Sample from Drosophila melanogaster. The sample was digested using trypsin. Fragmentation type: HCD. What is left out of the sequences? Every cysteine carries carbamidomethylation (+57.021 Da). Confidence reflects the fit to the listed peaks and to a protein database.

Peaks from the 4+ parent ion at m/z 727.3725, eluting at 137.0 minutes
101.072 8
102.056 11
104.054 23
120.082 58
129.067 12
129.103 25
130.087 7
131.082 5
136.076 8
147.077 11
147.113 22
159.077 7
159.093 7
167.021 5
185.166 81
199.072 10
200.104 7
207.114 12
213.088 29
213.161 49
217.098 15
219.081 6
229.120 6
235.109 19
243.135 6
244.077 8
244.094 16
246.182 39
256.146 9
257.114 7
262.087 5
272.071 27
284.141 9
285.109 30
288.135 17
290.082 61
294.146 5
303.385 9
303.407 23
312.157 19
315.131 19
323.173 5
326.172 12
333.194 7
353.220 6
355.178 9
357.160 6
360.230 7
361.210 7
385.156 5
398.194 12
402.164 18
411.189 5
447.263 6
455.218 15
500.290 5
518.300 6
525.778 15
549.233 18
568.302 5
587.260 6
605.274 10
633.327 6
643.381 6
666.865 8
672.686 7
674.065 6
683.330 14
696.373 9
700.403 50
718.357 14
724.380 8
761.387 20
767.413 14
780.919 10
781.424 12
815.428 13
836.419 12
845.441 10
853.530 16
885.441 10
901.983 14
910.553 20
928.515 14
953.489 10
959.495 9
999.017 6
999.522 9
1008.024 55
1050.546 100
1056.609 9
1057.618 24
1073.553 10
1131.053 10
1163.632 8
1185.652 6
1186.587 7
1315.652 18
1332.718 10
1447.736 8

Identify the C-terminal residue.
K = lysine.

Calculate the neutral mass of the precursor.
First m/z − 1.00728, then × 4: 2905.461 Da.

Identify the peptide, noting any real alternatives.
1. LVFSAQDMPDLELDFEKLDGPGKDVK (99%)

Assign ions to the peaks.
101.072 [imm(Q)], 102.056 [imm(E)], 104.054 [imm(M)], 120.082 [imm(F)], 129.103 [y_1-H2O], 130.087 [y_1-NH3], 131.082 [int(SA-CO)], 147.113 [y_1], 159.077 [int(SA)], 185.166 [a_2], 200.104 [int(AQ)], 207.114 [int(FS-CO)], 213.088 [int(PD)], 213.161 [b_2], 217.098 [int(FS-H2O)], 229.120 [int(DL)], 235.109 [int(FS)], 243.135 [int(LE)], 244.094 [int(QD)], 246.182 [y_2], 315.131 [int(AQD)], 326.172 [int(PDL)], 360.230 [b_3], 361.210 [y_3], 402.164 [int(SAQD)], 447.263 [b_4], 455.218 [int(PDLE)], 500.290 [b_5-H2O], 518.300 [b_5], 568.302 [int(PDLEL)], 643.381 [y_6], 666.865 [y_12++], 683.330 [int(PDLELD)], 700.403 [y_7], 724.380 [y_13++], 761.387 [b_7], 780.919 [y_14++], 781.424 [y_14++ isotope], 815.428 [y_8], 845.441 [y_15++], 901.983 [y_16++], 928.515 [y_9], 959.495 [y_17++], 999.017 [y_18-H2O++], 999.522 [y_18-NH3++], 1008.024 [y_18++], 1056.609 [y_10], 1073.553 [y_19++], 1131.053 [y_20++], 1185.652 [y_11], 1186.587 [y_21-NH3++], 1332.718 [y_12], 1447.736 [y_13]
Probable second peptide in the scan: ECIPWASYIWK, 2+, precursor 726.86. Ions: 290.082 [b_2], 333.194 [y_2], 696.373 [y_5], 767.413 [y_6], 953.489 [y_7], 1050.546 [y_8], 1163.632 [y_9]